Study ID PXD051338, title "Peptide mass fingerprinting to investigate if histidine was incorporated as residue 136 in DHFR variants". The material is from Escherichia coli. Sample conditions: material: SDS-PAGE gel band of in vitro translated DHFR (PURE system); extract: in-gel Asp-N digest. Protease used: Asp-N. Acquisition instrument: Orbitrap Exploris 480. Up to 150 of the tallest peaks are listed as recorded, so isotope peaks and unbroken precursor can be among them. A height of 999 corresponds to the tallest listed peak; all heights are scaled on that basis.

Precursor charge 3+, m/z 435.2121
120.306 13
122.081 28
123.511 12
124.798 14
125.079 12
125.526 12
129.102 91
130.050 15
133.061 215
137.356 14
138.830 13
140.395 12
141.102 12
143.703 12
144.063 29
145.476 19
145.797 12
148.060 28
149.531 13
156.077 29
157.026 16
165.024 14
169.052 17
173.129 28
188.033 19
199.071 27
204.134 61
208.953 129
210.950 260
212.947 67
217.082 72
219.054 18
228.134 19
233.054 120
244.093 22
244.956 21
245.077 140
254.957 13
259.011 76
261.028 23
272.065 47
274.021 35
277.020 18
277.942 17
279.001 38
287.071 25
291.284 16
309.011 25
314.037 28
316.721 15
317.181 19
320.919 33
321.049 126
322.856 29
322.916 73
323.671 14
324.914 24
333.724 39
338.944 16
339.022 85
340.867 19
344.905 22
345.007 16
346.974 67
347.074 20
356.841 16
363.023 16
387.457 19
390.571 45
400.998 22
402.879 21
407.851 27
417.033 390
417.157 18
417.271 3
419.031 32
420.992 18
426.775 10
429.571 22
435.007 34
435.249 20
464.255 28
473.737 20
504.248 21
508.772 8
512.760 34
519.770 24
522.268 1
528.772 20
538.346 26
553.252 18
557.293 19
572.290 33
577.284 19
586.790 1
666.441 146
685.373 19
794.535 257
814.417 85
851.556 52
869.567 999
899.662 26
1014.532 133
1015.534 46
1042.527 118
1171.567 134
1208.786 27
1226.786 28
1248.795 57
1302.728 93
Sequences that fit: {"DEINKRTNAEN": "45%"}
Annotated peaks: 133.061 y1; 245.077 b2; 1171.567 b10; 1014.532 a9; 1042.527 b9; 814.417 y7-H2O; 217.082 a2; 1015.534 a9 isotope; 512.760 b9-H2O^2+; 244.093 y2-H2O; 473.737 y8^2+; 577.284 b10-H2O^2+